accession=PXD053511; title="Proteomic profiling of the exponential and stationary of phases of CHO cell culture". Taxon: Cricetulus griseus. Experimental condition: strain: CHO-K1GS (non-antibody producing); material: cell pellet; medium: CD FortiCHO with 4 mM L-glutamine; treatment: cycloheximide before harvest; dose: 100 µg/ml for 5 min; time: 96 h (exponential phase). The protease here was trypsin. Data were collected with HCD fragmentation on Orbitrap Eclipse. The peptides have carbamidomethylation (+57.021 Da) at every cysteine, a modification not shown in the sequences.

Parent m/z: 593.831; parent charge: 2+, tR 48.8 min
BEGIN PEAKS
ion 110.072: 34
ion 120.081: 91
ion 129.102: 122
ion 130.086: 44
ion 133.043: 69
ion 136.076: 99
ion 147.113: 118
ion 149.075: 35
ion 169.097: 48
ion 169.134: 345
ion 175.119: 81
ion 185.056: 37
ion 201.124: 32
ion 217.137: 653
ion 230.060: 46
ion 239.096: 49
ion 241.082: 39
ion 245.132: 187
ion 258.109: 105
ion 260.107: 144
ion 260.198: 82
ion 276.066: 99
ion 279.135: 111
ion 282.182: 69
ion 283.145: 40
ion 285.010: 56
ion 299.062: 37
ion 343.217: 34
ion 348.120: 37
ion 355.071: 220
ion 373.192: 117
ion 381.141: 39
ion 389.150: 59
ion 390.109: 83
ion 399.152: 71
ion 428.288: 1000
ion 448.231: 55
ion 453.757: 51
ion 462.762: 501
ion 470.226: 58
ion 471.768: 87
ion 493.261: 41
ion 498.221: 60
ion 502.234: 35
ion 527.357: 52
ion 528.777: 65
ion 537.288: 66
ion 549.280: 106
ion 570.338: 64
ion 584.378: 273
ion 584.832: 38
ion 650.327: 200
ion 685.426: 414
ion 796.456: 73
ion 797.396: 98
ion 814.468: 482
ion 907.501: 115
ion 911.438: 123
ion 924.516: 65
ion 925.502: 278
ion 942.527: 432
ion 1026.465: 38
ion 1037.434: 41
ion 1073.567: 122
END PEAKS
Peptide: IMQETGVPALK
P(correct): 99%
Modified residues: none
Elemental formula: C52H91N13O16S
Calculated monoisotopic mass: 1185.6427 Da
Intensity explained: 67%
Backbone bonds with an ion: 9 of 10
Neutral mass: 1185.647 Da
Peak assignments:
BEGIN PEAKS
ion 110.072: 34 unknown
ion 120.081: 91 unknown
ion 129.102: 122 y1-H2O+
ion 130.086: 44 y1-NH3+
ion 133.043: 69 unknown
ion 136.076: 99 unknown
ion 147.113: 118 y1+
ion 149.075: 35 unknown
ion 169.097: 48 internal PA
ion 169.134: 345 unknown
ion 175.119: 81 unknown
ion 185.056: 37 unknown
ion 201.124: 32 unknown
ion 217.137: 653 a2+
ion 230.060: 46 unknown
ion 239.096: 49 unknown
ion 241.082: 39 unknown
ion 245.132: 187 b2+
ion 258.109: 105 internal QE
ion 260.107: 144 internal MQ
ion 260.198: 82 y2+
ion 276.066: 99 unknown
ion 279.135: 111 unknown
ion 282.182: 69 internal PAL
ion 283.145: 40 unknown
ion 285.010: 56 unknown
ion 299.062: 37 unknown
ion 343.217: 34 y7++
ion 348.120: 37 unknown
ion 355.071: 220 unknown
ion 373.192: 117 b3+
ion 381.141: 39 unknown
ion 389.150: 59 internal MQE
ion 390.109: 83 unknown
ion 399.152: 71 unknown
ion 428.288: 1000 y4+
ion 448.231: 55 unknown
ion 453.757: 51 unknown
ion 462.762: 501 y9-H2O++
ion 470.226: 58 unknown
ion 471.768: 87 y9++
ion 493.261: 41 unknown
ion 498.221: 60 unknown
ion 502.234: 35 b4+
ion 527.357: 52 y5+
ion 528.777: 65 y10-NH3++
ion 537.288: 66 y10++
ion 549.280: 106 unknown
ion 570.338: 64 unknown
ion 584.378: 273 y6+
ion 584.832: 38 unknown
ion 650.327: 200 unknown
ion 685.426: 414 y7+
ion 796.456: 73 y8-H2O+
ion 797.396: 98 unknown
ion 814.468: 482 y8+
ion 907.501: 115 unknown
ion 911.438: 123 unknown
ion 924.516: 65 y9-H2O+
ion 925.502: 278 y9-NH3+
ion 942.527: 432 y9+
ion 1026.465: 38 unknown
ion 1037.434: 41 unknown
ion 1073.567: 122 y10+
END PEAKS
Probably mixed in: CDNFTTSWR, charge 2, m/z 593.75; its peaks: y1+ 175.119, b2+ 276.066, b3+ 390.109, y3+ 448.231, y4+ 549.280, y5+ 650.327, y6+ 797.396, y7+ 911.438, y8+ 1026.465